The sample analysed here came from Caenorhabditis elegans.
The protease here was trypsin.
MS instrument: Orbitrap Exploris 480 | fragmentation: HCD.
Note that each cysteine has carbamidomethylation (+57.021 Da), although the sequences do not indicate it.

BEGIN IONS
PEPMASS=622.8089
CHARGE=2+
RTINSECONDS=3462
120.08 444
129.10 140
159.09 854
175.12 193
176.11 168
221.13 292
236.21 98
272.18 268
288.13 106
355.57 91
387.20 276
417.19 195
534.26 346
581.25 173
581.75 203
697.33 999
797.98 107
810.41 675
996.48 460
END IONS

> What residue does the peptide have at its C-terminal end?
Arginine, symbol R.

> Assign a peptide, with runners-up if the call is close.
FTWLYFPDR
Confidence: confident

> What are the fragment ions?
120.08 imm F
159.09 imm W
175.12 y1
221.13 a2
288.13 internal-TW
387.20 y3
417.19 b3-18
534.26 y4
697.33 y5
810.41 y6
996.48 y7

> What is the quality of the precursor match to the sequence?
The computed m/z is 622.8086; the error is therefore +0.5 ppm.

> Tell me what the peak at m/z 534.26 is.
The ion y4 gives the peak at m/z 534.26; it corresponds to the last 4 residues (FPDR), charge 1+.

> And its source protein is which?
Amine oxidase domain-containing protein (glf-1, G5ECS4), residues 322 to 330.